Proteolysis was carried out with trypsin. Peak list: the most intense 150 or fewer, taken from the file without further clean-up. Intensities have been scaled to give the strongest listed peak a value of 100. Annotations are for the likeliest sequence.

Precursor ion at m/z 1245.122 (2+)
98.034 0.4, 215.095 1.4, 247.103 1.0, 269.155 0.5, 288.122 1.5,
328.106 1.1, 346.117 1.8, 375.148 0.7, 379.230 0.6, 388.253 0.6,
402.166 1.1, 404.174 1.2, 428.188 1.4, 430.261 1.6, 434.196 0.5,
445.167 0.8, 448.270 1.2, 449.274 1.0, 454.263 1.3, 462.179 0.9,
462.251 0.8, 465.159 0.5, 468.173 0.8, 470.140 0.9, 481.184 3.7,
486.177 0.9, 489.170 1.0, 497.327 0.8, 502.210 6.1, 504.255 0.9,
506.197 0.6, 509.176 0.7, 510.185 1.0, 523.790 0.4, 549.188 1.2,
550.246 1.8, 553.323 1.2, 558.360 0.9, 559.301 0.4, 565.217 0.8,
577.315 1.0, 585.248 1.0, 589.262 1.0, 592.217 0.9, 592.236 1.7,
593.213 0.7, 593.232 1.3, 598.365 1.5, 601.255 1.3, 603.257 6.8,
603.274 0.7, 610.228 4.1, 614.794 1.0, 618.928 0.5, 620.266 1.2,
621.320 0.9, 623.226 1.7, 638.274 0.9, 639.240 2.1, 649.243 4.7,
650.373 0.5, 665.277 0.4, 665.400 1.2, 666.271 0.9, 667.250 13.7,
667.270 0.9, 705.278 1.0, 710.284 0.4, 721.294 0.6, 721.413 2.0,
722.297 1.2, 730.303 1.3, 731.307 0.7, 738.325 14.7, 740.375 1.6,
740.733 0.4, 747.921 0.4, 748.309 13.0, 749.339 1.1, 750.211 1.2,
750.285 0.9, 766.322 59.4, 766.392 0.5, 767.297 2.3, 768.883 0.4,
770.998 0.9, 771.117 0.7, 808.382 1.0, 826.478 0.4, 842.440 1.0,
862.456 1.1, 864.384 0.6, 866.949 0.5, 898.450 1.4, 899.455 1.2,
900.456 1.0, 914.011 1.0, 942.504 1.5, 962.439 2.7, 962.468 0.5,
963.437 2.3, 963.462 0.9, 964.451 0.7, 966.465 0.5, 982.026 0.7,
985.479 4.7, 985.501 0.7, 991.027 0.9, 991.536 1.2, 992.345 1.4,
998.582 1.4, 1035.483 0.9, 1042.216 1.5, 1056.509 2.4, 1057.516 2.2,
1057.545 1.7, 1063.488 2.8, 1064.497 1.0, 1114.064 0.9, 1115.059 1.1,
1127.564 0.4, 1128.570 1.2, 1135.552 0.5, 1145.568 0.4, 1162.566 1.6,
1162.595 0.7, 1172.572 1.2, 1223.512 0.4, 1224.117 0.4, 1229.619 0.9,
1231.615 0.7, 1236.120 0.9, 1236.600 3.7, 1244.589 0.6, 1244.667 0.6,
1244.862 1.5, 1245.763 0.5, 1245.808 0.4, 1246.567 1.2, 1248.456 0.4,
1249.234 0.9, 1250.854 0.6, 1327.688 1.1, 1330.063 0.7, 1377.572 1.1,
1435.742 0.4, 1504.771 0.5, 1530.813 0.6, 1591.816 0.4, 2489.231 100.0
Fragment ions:
m/z 448.270: y4
m/z 577.315: y5
m/z 740.375: y6
m/z 898.450: y8
m/z 985.479: y9
m/z 1056.509: y10
m/z 1127.564: y11
m/z 614.794: y12++
m/z 1327.688: y13
m/z 862.456: y17++
m/z 991.027: y20++
m/z 509.176: b4
m/z 610.228: b5
m/z 667.250: b6
m/z 766.322: b7
m/z 962.439: b9
m/z 1063.488: b10
m/z 1162.566: b11
m/z 1504.771: b15
m/z 430.261: y4-H2O
m/z 559.301: y5-H2O
m/z 982.026: y20-H2O++
m/z 247.103: b2-H2O
m/z 592.217: b5-H2O
m/z 649.243: b6-H2O
m/z 748.309: b7-H2O
m/z 738.325: a7
m/z 1236.120: precursor-H2O++
m/z 1236.600: precursor-NH3++
m/z 899.455: y8 M+1
m/z 900.456: y8 M+2
m/z 963.437: b9 M+1
m/z 991.536: y20++ M+1
m/z 1057.516: y10 M+1
m/z 1064.497: b10 M+1
Match: YTDETGVPVTVVTAASGTYESTLK (0.99)
Modified residues: none; Molecular formula: C109H173N25O41; Monoisotopic mass: 2488.2221 Da; Explained intensity: 41%; Backbone bonds with an ion: 15 of 23; Residues whose order the peaks leave open: Y1-E4, P8-V9, G17-T18, S21-K24